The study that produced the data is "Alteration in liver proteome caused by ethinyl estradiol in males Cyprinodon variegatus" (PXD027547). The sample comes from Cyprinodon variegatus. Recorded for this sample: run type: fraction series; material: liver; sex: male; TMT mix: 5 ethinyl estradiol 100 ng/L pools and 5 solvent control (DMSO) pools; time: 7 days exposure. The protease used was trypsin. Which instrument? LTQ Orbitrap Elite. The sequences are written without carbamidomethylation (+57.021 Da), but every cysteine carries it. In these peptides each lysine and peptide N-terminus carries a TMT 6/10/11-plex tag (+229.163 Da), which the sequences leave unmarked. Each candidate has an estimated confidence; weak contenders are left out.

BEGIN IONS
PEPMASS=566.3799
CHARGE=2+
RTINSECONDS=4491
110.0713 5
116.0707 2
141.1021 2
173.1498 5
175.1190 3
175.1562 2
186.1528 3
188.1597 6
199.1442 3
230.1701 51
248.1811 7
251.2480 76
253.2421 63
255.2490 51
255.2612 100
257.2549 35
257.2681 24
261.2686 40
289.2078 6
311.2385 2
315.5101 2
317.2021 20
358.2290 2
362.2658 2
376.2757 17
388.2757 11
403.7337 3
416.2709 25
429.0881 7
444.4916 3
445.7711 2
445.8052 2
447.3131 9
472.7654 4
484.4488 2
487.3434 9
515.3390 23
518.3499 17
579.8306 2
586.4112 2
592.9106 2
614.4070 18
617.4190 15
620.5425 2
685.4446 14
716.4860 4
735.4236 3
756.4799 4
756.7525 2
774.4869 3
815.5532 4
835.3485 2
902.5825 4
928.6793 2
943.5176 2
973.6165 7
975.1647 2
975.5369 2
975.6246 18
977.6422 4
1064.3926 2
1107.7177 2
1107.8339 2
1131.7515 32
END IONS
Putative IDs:
* SVVVAAK [99%]
PTMs: only the fixed ones
Precursor error: +2.1 ppm
Share of listed intensity explained: 35%
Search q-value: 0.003
Measured neutral mass: 1130.745 Da
Specificity: one end was not made by the enzyme
What each peak is: 230.1701 whole tag, 289.2078 a(1), 317.2021 b(1), 376.2757 y(1), 388.2757 a(2), 416.2709 b(2), 447.3131 y(2), 487.3434 a(3), 515.3390 b(3), 518.3499 y(3), 586.4112 a(4), 614.4070 b(4), 617.4190 y(4), 685.4446 b(5), 716.4860 y(5), 756.4799 b(6), 815.5532 y(6), 1131.7515 precursor